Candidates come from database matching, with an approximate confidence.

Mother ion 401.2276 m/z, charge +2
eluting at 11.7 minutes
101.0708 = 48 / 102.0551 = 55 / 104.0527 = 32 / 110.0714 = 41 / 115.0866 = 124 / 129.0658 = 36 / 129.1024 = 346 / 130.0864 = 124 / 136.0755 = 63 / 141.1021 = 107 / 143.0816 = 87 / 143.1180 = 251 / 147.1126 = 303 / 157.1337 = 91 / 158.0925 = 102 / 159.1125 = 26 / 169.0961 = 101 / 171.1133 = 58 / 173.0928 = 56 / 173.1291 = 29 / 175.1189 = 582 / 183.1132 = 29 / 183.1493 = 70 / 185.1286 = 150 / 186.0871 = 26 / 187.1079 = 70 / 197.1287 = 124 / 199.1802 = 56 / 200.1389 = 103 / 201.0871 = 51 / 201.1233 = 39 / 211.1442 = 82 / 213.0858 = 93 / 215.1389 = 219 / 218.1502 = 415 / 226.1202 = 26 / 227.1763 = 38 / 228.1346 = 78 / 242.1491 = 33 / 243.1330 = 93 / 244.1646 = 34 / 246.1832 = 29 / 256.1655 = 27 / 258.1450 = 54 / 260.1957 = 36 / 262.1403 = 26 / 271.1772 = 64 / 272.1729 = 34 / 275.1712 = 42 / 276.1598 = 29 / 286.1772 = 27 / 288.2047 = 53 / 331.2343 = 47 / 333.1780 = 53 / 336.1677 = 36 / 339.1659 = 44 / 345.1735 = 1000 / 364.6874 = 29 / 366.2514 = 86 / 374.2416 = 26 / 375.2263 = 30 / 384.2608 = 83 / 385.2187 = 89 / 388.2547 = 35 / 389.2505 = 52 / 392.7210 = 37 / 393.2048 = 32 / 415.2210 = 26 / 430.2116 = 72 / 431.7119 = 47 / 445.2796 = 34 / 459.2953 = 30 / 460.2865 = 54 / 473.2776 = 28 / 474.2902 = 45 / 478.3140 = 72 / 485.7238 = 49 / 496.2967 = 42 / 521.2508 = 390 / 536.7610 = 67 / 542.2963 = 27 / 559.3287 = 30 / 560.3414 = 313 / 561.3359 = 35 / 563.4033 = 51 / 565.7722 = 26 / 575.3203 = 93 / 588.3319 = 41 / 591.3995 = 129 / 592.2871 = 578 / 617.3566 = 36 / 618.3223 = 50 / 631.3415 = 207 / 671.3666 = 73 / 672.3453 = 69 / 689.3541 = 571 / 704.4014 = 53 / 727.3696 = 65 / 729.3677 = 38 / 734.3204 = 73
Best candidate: GIGAAVADK
Confidence: 90%
Theoretical neutral mass: 800.4392 Da
Precursor error: +1.8 ppm
Share of listed intensity explained: 16%
Cleavages seen: 5 of 8
Source protein: Large ribosomal subunit protein uL5 (rplE, F0RF04)
Location: 42-50
Neutral mass: 800.441 Da
Stretches of unproven order: G1-I2, A4-V6
Peak identities: 129.1024: y1-H2O, 147.1126: y1, 143.1180: a2, 631.3415: y7, 130.0864: y1-NH3, 200.1389: a3, 228.1346: b3, 171.1133: b2, 333.1780: y3, 262.1403: y2, 415.2210: y4-NH3

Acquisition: The study covers Cellulophaga lytica and Pseudosulfitobacter pseudonitzschiae. Conditions of this sample: material: cells from agar colonies; medium: RMAR agar (1.2% agar). The peptides come from proteins digested with trypsin. The peptide ions were fragmented by HCD; the mass spectrometer was Orbitrap Exploris 480.